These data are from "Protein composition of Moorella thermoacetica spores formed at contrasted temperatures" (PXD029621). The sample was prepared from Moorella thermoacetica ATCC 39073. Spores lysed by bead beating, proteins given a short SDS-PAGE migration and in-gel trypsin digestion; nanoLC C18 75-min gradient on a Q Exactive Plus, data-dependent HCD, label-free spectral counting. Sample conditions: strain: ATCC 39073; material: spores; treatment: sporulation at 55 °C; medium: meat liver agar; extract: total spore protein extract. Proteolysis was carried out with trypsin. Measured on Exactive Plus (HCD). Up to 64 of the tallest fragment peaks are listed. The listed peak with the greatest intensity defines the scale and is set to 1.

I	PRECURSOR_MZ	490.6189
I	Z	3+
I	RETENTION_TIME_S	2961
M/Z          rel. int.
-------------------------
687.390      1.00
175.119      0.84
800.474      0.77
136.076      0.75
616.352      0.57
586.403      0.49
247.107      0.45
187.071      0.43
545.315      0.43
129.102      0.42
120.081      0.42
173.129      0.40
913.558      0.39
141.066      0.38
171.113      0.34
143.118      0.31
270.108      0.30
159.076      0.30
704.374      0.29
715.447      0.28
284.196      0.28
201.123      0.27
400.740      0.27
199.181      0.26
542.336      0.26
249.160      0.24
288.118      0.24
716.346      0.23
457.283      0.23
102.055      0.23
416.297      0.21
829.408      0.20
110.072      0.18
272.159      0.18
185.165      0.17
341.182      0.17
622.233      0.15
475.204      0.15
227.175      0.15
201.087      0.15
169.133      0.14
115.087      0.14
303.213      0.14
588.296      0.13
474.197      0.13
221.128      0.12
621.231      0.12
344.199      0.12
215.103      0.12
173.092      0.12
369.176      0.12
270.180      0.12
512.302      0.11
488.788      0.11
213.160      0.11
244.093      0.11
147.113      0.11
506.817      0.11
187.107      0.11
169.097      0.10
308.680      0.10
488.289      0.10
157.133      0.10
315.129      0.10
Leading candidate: ADTVAVILAAGQGKR
Estimated probability: 99%
Not ruled out: none found
Modifications: none; Molecular formula: C63H112N20O20; Share of listed intensity explained: 56%; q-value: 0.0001; Residues the ladder does not order: A1-D2, Q12-G13
Identified fragments: [(143.12, "int. VA-CO"), (159.08, "a2"), (171.11, "int. VA"), (173.13, "int. TV-CO"), (175.12, "y1"), (185.17, "int. VI-CO"), (187.07, "b2"), (199.18, "int. IL-CO"), (201.12, "int. TV"), (213.16, "int. VI"), (227.18, "int. IL"), (270.11, "b3-H2O"), (270.18, "int. VAV"), (272.16, "int. TVA"), (284.20, "int. AVI"), (288.12, "b3"), (303.21, "y2"), (308.68, "y6²⁺"), (344.20, "y7²⁺"), (369.18, "b4-H2O"), (400.74, "y8²⁺"), (457.28, "y9²⁺"), (488.29, "y4"), (506.82, "y10²⁺"), (542.34, "y11²⁺"), (545.32, "y5"), (616.35, "y6"), (687.39, "y7"), (800.47, "y8"), (913.56, "y9")]